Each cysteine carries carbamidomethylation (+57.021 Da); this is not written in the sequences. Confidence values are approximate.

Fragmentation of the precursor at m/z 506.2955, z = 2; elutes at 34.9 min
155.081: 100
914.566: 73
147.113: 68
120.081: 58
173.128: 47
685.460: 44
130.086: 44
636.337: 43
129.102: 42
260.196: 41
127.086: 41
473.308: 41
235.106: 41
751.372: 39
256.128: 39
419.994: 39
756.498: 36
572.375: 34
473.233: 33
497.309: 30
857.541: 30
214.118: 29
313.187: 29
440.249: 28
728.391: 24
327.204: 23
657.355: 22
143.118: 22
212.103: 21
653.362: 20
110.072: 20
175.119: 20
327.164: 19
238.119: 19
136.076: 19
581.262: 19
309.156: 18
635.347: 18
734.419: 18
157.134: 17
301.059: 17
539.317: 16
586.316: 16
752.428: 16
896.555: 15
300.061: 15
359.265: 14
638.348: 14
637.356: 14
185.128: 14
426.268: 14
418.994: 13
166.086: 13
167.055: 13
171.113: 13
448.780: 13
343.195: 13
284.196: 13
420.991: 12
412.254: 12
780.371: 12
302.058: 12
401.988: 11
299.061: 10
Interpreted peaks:
y1-H2O	129.102
y1-NH3	130.086
a2	143.118
y1	147.113
b2	171.113
b3	284.196
b5	426.268
y5	473.233
y6	586.316
y7	657.355
y8	728.391
Proposed sequence: GIIAALGPDGK (prob. 99%)
Chemical formula: C45H78N12O14
Mass error: +0.4 ppm
Cleavages seen: 6 of 10
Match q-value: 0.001
Residues the ladder does not order: G1-I2, G7-G10

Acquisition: The peptides come from proteins digested with trypsin. Fragmentation: HCD; instrument: Q Exactive.